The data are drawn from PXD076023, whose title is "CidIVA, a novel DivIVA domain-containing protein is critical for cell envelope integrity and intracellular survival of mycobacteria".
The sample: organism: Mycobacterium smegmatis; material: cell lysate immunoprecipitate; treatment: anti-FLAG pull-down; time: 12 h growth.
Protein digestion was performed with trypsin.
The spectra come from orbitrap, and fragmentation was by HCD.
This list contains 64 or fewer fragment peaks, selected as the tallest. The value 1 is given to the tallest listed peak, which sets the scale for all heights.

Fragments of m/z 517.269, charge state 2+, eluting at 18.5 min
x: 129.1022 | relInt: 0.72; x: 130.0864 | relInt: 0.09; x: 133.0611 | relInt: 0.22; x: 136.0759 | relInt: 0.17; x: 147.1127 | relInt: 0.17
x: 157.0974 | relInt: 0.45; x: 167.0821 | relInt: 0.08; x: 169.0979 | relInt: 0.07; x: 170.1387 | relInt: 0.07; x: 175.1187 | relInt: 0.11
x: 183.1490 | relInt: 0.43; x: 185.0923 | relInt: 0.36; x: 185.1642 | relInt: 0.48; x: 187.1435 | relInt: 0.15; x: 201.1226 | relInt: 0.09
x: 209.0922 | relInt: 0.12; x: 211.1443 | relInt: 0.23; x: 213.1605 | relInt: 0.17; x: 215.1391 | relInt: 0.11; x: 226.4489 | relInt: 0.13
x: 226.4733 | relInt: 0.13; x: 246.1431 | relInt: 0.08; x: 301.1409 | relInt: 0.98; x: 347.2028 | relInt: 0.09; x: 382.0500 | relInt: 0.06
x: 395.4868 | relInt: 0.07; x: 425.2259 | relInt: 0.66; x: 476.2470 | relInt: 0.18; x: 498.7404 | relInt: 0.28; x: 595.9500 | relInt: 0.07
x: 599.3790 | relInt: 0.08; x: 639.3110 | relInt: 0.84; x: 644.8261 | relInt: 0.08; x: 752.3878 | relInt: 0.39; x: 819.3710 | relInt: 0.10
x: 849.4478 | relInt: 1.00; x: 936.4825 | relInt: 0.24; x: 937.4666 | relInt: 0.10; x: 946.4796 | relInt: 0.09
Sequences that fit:
1. PSPLYEATR, secure
Formula: C46H72N12O15
Fragment annotation:
mz,ion
849.4478,y7
639.3110,y5
425.2259,y7^2
157.0974,a2
183.1490,int. PL-28
752.3878,y6
185.0923,b2
936.4825,y8
211.1443,int. PL
476.2470,y4
136.0759,immonium Y
175.1187,y1
347.2028,y3
167.0821,b2-18